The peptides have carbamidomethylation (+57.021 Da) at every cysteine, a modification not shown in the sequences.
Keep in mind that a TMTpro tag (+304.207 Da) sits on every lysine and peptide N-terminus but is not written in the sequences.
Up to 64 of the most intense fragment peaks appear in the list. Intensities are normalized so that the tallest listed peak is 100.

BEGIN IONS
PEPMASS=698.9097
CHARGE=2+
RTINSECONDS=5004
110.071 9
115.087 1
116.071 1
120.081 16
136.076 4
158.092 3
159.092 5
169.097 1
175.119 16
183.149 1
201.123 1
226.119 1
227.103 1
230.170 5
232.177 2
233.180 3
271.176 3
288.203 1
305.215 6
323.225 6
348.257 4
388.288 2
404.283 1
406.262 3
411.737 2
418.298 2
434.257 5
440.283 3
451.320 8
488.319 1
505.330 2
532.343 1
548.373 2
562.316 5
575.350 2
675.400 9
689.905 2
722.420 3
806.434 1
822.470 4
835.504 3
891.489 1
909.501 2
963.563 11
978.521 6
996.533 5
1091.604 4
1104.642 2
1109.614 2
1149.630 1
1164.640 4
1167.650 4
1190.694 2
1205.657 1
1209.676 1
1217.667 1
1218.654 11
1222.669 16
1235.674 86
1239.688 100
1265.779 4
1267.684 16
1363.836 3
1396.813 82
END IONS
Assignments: y1 +R = 175.119, y2 +L = 288.203, y4 +SL = 488.319, y5 +S = 575.350, y6 +F = 722.420, y7 +L = 835.504, y8 +Q = 963.563, b1 +E = 434.257, b2 +Q = 562.316, b3 +L = 675.400, b4 +F = 822.470, b5 +S = 909.501, b6 +S = 996.533, b7 +L = 1109.614, y1-NH3 = 158.092, y2-NH3 = 271.176, b5-H2O = 891.489, b6-H2O = 978.521, b7-H2O = 1091.604, a1 = 406.262, p-H2O++ = 689.905, p = 1396.813, F immonium = 120.081, whole tag = 305.215
Call: EQLFSSLLR (0.99)
Molecular formula: C57[13C]7H106N14[15N]2O18
Calculated monoisotopic mass: 1395.8047 Da
Mass error: +0.1 ppm
Share of listed intensity explained: 38%
Bond coverage: 8 of 8
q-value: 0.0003
Order not fixed by the main ion series: none

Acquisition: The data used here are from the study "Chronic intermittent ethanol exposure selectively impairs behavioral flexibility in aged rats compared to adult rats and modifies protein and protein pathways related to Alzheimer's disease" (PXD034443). The sample material stems from Rattus norvegicus. Recorded for this sample: material: hippocampus; time: aged (70 weeks old at start); tmt mix: ethanol gavage and water gavage rats; fraction: 15. The peptides result from digestion with trypsin. The instrument was Q Exactive HF.